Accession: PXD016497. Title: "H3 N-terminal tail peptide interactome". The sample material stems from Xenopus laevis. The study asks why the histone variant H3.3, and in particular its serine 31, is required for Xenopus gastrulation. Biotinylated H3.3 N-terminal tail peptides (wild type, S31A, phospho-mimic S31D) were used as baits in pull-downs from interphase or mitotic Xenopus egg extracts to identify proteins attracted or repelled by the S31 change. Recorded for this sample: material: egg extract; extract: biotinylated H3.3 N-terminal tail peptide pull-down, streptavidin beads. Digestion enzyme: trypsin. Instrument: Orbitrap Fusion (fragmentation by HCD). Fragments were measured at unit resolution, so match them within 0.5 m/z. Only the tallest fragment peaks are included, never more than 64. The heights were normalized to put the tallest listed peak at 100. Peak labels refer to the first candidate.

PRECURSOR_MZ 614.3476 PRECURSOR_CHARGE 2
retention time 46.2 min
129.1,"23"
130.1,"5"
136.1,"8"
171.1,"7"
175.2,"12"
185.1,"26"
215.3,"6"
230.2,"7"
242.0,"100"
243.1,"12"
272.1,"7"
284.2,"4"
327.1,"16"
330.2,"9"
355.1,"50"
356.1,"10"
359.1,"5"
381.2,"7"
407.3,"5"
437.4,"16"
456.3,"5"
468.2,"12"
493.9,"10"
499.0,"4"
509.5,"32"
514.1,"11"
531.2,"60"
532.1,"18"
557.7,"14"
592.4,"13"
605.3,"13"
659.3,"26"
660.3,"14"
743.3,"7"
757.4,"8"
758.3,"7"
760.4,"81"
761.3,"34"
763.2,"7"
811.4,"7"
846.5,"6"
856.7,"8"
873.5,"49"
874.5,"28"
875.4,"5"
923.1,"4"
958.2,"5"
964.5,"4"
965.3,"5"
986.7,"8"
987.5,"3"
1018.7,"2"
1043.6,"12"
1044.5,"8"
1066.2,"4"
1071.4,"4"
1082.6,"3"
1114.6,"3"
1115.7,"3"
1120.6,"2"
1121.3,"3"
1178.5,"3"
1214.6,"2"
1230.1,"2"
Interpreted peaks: 242.0 -> b3 | 760.4 -> y6 | 531.2 -> y4 | 355.1 -> b4 | 873.5 -> y7 | 761.3 -> y6+i | 874.5 -> y7+i | 659.3 -> y5 | 185.1 -> b2 | 532.1 -> y4+i | 327.1 -> a4 | 437.4 -> y7^2 | 660.3 -> y5+i | 557.7 -> y10^2 | 605.3 -> parent-18^2 | 1043.6 -> y9 | 468.2 -> b5 | 175.2 -> y1 | 356.1 -> b4+i | 493.9 -> y8^2 | 330.2 -> y5^2 | 1044.5 -> y9+i | 986.7 -> y8 | 743.3 -> y6-17 | 987.5 -> y8+i | 1114.6 -> y10 | 1115.7 -> y10+i
Candidate sequences:
- (+42.01)-AAGLLTKPQMR (prob. 0.99)
Modifications: acetylation on the N-terminus | Elemental formula: C53H94N16O15S | Calculated monoisotopic mass: 1226.6805 Da | Precursor error: +0.1 ppm | Share of listed intensity explained: 72% | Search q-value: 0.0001 | Protein match: Cytochrome c oxidase subunit 6C (cox6c.S, Q6NTP3) | Taxon: Xenopus laevis | Neutral mass: 1226.681 Da | Residues the ladder does not order: P8-M10